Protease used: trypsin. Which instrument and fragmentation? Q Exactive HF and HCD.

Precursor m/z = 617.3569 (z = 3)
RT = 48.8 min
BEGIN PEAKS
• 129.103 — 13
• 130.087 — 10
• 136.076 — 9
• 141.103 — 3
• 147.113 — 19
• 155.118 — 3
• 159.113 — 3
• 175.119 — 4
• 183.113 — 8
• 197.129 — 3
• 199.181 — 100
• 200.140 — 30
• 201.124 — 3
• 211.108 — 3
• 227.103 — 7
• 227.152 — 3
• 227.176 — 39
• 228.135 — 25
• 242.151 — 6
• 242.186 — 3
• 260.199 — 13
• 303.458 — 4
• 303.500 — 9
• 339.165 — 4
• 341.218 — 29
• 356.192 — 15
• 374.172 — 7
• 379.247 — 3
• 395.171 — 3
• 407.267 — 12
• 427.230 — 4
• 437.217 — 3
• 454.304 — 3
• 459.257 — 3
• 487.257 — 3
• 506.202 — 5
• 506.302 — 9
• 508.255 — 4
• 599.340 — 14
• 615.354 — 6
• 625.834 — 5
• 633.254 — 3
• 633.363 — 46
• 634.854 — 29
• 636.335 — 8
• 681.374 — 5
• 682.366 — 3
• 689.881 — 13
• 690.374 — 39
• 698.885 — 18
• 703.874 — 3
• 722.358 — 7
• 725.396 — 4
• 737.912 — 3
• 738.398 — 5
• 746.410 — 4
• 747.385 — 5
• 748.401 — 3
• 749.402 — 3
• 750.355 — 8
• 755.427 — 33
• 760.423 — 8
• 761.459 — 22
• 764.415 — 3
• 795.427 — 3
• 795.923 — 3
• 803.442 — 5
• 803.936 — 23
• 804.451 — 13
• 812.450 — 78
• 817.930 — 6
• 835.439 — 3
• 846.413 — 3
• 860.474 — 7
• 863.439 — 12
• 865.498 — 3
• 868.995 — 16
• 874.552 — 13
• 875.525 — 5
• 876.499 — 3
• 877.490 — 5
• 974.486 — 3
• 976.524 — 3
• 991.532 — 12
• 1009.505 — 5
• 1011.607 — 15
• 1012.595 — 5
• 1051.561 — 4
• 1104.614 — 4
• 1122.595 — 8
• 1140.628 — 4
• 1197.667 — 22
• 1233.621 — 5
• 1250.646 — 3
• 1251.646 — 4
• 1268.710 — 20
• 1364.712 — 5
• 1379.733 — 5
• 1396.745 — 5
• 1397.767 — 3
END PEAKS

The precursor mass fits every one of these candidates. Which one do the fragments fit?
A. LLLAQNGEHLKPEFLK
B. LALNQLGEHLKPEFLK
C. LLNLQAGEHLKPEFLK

Selected: C, LLNLQAGEHLKPEFLK. Compare the matched b and y ions: 16 for A, 14 for B and 20 for C.

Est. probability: 99%
Peaks accounted for: 129.103 = y1-H2O, 130.087 = y1-NH3, 147.113 = y1, 199.181 = a2, 200.140 = int LN-CO, 227.103 = int PE, 227.176 = b2, 228.135 = int LN, 242.151 = int LQ, 242.186 = y2-H2O, 260.199 = y2, 341.218 = b3, 356.192 = int NLQ, 374.172 = int PEF, 379.247 = int HLK, 395.171 = int AGEH, 407.267 = y3, 427.230 = int NLQA, 437.217 = int GEHL, 454.304 = b4, 487.257 = int PEFL, 506.302 = y8²⁺, 599.340 = y10²⁺, 615.354 = y5-H2O, 633.363 = y5, 634.854 = y11²⁺, 689.881 = y12-H2O²⁺, 690.374 = y12-NH3²⁺, 698.885 = y12²⁺, 755.427 = y13²⁺, 761.459 = y6, 803.442 = y14-H2O²⁺, 803.936 = y14-NH3²⁺, 812.450 = y14²⁺, 860.474 = y15-NH3²⁺, 868.995 = y15²⁺, 874.552 = y7, 976.524 = b9, 1011.607 = y8, 1197.667 = y10, 1268.710 = y11, 1379.733 = y12-NH3